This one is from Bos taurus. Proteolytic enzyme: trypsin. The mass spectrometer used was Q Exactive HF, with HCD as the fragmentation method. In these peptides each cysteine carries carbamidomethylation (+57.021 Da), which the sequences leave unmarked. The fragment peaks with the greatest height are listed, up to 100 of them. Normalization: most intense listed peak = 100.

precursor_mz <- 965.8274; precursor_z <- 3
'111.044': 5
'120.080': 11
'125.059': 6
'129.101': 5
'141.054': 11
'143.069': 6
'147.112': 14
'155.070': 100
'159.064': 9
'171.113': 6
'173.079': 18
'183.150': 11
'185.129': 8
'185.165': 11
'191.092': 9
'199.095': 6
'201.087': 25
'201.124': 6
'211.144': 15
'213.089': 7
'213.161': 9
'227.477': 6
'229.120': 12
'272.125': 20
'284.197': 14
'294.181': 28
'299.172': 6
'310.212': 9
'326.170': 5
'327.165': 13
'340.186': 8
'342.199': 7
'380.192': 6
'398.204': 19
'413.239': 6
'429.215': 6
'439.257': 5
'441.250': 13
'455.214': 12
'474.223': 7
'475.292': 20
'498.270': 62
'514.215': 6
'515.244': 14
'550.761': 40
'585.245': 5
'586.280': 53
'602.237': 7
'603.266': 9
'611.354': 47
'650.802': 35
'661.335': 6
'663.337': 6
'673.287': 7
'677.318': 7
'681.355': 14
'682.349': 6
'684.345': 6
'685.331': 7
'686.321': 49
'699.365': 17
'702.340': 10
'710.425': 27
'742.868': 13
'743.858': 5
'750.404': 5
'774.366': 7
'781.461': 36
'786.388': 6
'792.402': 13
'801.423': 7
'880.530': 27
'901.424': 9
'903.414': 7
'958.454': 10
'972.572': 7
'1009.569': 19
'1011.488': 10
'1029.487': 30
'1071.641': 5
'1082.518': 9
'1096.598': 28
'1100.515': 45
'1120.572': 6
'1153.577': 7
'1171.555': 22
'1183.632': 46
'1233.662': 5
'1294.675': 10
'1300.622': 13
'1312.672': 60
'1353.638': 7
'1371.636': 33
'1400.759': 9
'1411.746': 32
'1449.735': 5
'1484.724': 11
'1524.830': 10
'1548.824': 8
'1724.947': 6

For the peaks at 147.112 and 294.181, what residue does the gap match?
The difference is 147.069, which corresponds to phenylalanine (F), residue mass 147.068.

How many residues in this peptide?
Its length is 30 residues.

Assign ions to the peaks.
120.08 = F immonium, 129.10 = y1-H2O, 147.11 = y1, 171.11 = int(VA), 185.13 = int(AL), 185.17 = int(LV-CO), 201.09 = int(AE), 201.12 = int(LS), 213.16 = int(LV), 272.13 = int(AAE), 284.20 = int(ALV), 294.18 = y2, 299.17 = a4, 327.17 = b4, 342.20 = int(LVE), 380.19 = b5-H2O, 398.20 = b5, 413.24 = int(EALV), 441.25 = y3, 498.27 = y4, 586.28 = b7, 611.35 = y5, 681.36 = b8-H2O, 699.37 = b8, 710.43 = y6, 781.46 = y7, 786.39 = b9, 880.53 = y8, 901.42 = b10, 958.45 = b11, 1009.57 = y9, 1011.49 = b12-H2O, 1029.49 = b12, 1082.52 = b13-H2O, 1096.60 = y10, 1100.52 = b13, 1171.56 = b14, 1183.63 = y11, 1294.68 = y12-H2O, 1312.67 = y12, 1353.64 = b16-H2O, 1371.64 = b16, 1411.75 = y13, 1484.72 = b17, 1524.83 = y14

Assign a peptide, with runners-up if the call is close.
- TGPAASTLSDGAAAEALVESSEVAVIGFFK (confidence 0.99)

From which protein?
Protein disulfide-isomerase (P4HB, P05307), residues 135 to 164.

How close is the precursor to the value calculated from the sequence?
Referenced to the computed m/z of 965.8256, the error is +1.9 ppm.

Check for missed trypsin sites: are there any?
Count: 0.

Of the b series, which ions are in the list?
b4, b5, b7, b8, b9, b10, b11, b12, b13, b14, b16 and b17.